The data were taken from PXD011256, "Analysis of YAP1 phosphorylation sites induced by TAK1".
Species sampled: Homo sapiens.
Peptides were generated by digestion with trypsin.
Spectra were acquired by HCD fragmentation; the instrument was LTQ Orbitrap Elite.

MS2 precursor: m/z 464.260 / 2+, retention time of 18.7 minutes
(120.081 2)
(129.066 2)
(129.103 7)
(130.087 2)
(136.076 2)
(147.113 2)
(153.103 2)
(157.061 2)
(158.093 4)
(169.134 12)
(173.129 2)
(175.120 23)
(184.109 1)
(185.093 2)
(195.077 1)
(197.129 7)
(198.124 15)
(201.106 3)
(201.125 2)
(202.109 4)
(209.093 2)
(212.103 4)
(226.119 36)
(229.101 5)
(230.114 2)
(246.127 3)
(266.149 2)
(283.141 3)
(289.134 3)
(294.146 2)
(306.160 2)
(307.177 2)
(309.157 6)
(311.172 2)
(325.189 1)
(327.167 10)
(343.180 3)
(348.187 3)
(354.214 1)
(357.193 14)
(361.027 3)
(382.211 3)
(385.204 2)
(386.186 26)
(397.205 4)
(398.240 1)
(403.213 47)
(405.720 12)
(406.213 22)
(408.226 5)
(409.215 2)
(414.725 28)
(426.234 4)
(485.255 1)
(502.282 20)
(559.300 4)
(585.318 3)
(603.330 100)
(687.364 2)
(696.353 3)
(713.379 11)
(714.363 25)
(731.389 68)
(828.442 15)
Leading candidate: VPQTVPMR [firm]
Calculated mass: 926.5008 Da
Share of listed intensity explained: 89%
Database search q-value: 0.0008
From protein: Transcriptional coactivator YAP1 (YAP1, P46937)
Location: 80-87
Protein's organism: Homo sapiens
Neutral mass: 926.505 Da
Peptide ends: one end was not made by the enzyme
Explained peaks: 158.093 -> y1-NH3+, 169.134 -> a2+, 173.129 -> internal TV-CO, 175.120 -> y1+, 197.129 -> b2+, 198.124 -> internal PQ-CO, 201.106 -> internal PM-CO, 201.125 -> internal TV, 212.103 -> internal QT-H2O, 226.119 -> internal PQ, 229.101 -> internal PM, 230.114 -> internal QT, 289.134 -> y2-NH3+, 306.160 -> y2+, 307.177 -> b3-H2O+, 309.157 -> internal PQT-H2O, 325.189 -> b3+, 327.167 -> internal PQT, 357.193 -> y6-H2O++, 385.204 -> y3-H2O+, 386.186 -> y3-NH3+, 398.240 -> a4+, 403.213 -> y3+, 405.720 -> y7-H2O++, 406.213 -> y7-NH3++, 408.226 -> b4-H2O+, 414.725 -> y7++, 426.234 -> b4+, 485.255 -> y4-NH3+, 502.282 -> y4+, 585.318 -> y5-H2O+, 603.330 -> y5+, 713.379 -> y6-H2O+, 714.363 -> y6-NH3+, 731.389 -> y6+, 828.442 -> y7+